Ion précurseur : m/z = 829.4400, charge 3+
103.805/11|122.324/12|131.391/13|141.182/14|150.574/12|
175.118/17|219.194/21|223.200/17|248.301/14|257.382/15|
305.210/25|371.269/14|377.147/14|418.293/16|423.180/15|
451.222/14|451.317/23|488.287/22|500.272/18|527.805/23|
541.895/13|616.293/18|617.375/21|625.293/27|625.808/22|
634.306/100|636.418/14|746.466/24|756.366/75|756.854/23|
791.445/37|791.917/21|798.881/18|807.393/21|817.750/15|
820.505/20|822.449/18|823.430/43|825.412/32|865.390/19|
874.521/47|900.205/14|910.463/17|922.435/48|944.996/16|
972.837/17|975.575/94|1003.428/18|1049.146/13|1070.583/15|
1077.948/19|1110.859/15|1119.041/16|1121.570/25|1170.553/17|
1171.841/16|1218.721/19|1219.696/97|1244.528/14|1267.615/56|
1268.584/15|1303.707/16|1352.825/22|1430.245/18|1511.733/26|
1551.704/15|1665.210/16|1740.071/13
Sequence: [iTRAQ8plex]-TLNLQTPFPTFGGSTGGW[Dioxidation]LR
Posterior probability: 35%
Fragment ions: y1 (175.12); cleaved tag (305.21); y12-18^2+ (625.29); y12^2+ (634.31); b4 (746.47); y14^2+ (756.37); parent-18^3+ (823.43); b5 (874.52); y9 (922.44); b6 (975.58); y11 (1170.55); b8 (1219.70); y12 (1267.62); y14 (1511.73)

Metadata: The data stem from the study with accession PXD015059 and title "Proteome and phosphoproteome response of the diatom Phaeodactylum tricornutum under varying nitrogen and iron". The biological material was derived from Phaeodactylum tricornutum. Sample details: material: cells. Proteins were digested with trypsin. The experiment used LTQ Orbitrap Velos as its mass spectrometer.